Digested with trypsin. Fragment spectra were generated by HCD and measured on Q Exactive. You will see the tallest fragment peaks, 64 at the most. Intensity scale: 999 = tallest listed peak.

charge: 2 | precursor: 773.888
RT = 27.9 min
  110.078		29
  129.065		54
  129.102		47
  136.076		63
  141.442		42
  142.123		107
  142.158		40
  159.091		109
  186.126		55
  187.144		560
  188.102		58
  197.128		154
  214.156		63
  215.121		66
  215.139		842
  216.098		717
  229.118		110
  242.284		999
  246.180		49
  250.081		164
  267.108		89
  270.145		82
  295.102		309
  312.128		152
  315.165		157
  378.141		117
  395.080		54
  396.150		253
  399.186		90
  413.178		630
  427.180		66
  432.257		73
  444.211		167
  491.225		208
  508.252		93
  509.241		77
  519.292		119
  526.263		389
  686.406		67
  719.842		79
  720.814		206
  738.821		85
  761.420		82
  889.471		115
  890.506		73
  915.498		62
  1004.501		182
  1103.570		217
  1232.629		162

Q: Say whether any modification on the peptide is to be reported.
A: None to report.

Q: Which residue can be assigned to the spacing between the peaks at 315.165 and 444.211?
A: The peaks are 129.046 apart, matching glutamate (E) with residue mass 129.043.

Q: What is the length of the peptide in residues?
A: 13 residues.

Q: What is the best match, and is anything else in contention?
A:
1) TNVEVDQIESWVK - firm

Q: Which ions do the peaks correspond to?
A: {"129.102": "y1-H2O", "159.091": "imm. W", "188.102": "a2", "216.098": "b2", "246.180": "y2", "315.165": "b3", "427.180": "b4-NH3", "432.257": "y3", "444.211": "b4", "519.292": "y4", "761.420": "y6", "889.471": "y7", "1004.501": "y8", "1103.570": "y9", "1232.629": "y10"}

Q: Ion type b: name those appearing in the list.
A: b2, b3 and b4.

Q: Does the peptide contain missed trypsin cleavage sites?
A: No missed cleavages.